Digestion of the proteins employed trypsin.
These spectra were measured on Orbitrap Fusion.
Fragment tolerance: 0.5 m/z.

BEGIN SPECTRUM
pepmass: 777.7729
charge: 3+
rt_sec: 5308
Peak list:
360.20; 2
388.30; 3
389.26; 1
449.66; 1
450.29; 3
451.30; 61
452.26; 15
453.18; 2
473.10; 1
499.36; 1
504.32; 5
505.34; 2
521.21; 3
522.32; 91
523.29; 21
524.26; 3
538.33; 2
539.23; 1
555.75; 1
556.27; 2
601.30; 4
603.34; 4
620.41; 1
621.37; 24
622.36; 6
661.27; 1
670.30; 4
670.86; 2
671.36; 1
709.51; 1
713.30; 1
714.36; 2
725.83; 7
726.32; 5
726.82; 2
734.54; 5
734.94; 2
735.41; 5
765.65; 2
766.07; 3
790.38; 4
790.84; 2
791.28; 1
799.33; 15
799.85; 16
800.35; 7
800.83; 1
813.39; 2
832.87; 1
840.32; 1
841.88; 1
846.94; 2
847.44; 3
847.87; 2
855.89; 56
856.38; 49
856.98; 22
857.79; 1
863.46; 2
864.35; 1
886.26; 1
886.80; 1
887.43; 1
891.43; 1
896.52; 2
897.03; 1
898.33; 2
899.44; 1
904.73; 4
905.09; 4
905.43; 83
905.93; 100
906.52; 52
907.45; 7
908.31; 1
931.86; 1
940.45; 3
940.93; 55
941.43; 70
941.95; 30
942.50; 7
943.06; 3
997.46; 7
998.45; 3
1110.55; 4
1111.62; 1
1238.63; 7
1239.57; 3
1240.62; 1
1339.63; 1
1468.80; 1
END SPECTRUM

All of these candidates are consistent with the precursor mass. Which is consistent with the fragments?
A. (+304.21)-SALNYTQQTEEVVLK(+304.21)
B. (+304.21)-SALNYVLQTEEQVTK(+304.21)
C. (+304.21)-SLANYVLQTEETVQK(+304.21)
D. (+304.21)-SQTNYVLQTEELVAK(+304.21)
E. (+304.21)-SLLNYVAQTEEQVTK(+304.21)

Answer: D, (+304.21)-SQTNYVLQTEELVAK(+304.21). The number of matched b and y ions is 2 for A, 2 for B, 3 for C, 15 for D and 5 for E.

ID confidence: 99%
Ion assignments: y1 451.30; y2 522.32; y3 621.37; y4 734.54; y5 863.46; b6 997.46; b7 1110.55; b8 1238.63; b9++ 670.30; b11++ 799.85; b13++ 905.93; b14++ 941.43; y2-H2O 504.32; y7-H2O++ 538.33; b10-H2O++ 725.83; b13-H2O++ 896.52; b12++ or y12++ 855.89; y1 M+1 452.26; y2 M+1 523.29; y3 M+1 622.36; y5 M+1 864.35; b6 M+1 998.45; b7 M+1 1111.62; b8 M+1 1239.57